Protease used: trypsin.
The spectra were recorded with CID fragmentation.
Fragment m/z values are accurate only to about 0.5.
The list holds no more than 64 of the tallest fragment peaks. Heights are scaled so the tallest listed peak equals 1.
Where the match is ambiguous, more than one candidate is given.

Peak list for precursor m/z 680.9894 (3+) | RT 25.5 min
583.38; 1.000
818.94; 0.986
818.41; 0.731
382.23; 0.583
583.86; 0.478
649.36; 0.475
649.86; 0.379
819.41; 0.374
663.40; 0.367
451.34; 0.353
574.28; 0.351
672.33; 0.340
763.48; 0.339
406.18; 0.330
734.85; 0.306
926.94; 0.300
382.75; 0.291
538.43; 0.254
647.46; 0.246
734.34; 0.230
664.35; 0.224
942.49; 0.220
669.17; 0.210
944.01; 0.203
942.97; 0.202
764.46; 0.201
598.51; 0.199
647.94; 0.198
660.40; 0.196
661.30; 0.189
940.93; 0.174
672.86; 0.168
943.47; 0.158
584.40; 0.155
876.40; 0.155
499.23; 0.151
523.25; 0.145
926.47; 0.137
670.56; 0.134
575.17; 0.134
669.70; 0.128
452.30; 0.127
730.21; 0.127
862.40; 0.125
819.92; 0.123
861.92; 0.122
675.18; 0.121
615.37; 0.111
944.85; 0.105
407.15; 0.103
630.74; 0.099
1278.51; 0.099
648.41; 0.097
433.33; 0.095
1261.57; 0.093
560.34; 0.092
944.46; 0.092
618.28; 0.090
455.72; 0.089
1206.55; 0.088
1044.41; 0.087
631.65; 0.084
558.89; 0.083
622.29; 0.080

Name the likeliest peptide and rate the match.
{"(+42.01)-M(+15.99)ESPASSQPASM(+15.99)PQSK(+304.21)": "confident"}

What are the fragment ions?
451.34 y1+ | 538.43 y2+ | 763.48 y4+ | 382.23 y4++ | 583.38 y8++ | 647.46 y9++ | 734.85 y11++ | 818.41 y13++ | 861.92 y14++ | 926.94 y15++ | 406.18 b3+ | 574.28 b5+ | 876.40 b8+ | 1044.41 b10+ | 1278.51 b12+ | 433.33 y1-H2O+ | 630.74 b12-H2O++ | 675.18 p-H2O+++ | 407.15 b3+ isotope | 452.30 y1+ isotope | 575.17 b5+ isotope | 764.46 y4+ isotope

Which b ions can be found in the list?
b3, b5, b8, b10 and b12.